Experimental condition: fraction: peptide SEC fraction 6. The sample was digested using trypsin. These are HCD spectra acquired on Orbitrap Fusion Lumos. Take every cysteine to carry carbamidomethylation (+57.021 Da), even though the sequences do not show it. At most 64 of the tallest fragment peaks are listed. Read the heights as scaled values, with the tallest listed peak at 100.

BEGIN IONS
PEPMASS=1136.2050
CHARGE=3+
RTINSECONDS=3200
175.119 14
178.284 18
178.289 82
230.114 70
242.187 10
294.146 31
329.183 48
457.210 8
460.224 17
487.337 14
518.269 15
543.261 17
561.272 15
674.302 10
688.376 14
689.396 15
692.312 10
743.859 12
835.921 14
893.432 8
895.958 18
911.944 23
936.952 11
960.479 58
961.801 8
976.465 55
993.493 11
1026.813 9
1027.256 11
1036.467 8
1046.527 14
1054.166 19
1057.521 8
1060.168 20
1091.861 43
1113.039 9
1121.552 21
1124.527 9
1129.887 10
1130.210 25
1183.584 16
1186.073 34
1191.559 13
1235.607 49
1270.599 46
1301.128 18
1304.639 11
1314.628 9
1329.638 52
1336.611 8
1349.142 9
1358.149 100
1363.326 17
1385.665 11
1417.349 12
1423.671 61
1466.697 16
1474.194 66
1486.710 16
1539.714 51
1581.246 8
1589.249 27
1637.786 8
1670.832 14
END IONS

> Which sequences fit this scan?
TQVMTMGGMVEQQLSDAITAMHNQDSDLAKR 0.99

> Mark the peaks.
y25 2+ at 1358.15 | b2 at 230.11 | y27 2+ at 1474.19 | y26 2+ at 1423.67 | y24 2+ at 1329.64 | y28 2+ at 1539.71 | y22 2+ at 1235.61 | b3 at 329.18 | y21 2+ at 1186.07 | y29 2+ at 1589.25 | precursor-H2O 3+ at 1130.21 | y20 2+ at 1121.55 | y23 2+ at 1301.13 | b4 at 460.22 | b5-H2O at 543.26 | y13 at 1486.71 | y10 at 1183.58 | y6 at 689.40 | b5 at 561.27 | y4 at 487.34 | y9 at 1046.53 | y1 at 175.12 | y15 2+ at 835.92 | y15 at 1670.83 | y13 2+ at 743.86 | y17 2+ at 936.95 | y18 2+ at 993.49 | y12 at 1385.67 | b6-H2O at 674.30 | b6 at 692.31 | y20-NH3 2+ at 1113.04 | y28 3+ at 1026.81 | y11 at 1314.63 | y25-H2O 2+ at 1349.14 | y19 2+ at 1057.52 | b10 at 1036.47 | y16 2+ at 893.43